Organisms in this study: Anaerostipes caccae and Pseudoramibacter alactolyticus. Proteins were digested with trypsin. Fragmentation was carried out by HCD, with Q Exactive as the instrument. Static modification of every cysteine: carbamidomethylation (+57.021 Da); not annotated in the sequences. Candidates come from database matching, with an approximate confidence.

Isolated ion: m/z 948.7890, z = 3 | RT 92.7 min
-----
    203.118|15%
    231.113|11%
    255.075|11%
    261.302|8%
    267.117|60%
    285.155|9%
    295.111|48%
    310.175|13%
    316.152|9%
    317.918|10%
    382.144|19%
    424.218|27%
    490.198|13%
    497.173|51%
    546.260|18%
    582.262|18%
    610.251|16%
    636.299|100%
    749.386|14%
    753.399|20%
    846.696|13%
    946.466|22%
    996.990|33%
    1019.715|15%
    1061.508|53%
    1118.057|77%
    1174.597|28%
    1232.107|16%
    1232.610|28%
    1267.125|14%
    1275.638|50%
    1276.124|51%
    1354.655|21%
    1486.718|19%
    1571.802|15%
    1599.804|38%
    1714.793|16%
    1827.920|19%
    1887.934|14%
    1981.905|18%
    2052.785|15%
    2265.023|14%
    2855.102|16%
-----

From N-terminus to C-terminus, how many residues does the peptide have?
Length: 24 residues.

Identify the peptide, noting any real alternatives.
{"M(ox)FSDIIETAEADLRELMNIPDNYK": "confident"}

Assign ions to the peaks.
m/z 310.175: y2
m/z 424.218: y3
m/z 636.299: y5
m/z 749.386: y6
m/z 753.399: y12²⁺
m/z 946.466: y16²⁺
m/z 996.990: y17²⁺
m/z 1061.508: y18²⁺
m/z 1118.057: y19²⁺
m/z 1174.597: y20²⁺
m/z 1232.107: y21²⁺
m/z 1275.638: y22²⁺
m/z 295.111: b2
m/z 382.144: b3
m/z 497.173: b4
m/z 610.251: b5
m/z 1981.905: b17
m/z 1267.125: y22-NH3²⁺
m/z 231.113: b2-CH4SO
m/z 546.260: b5-CH4SO
m/z 267.117: a2
m/z 582.262: a5
m/z 316.152: SDI internal
m/z 1232.610: y21²⁺+i

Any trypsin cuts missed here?
1 skipped, after R14.

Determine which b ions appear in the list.
b2, b3, b4, b5 and b17.

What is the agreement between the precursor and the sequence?
Referenced to the computed m/z of 948.7859, the error is +3.3 ppm.

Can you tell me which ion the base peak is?
What appears at m/z 636.299 is y5, namely the last 5 residues (PDNYK), charge 1+.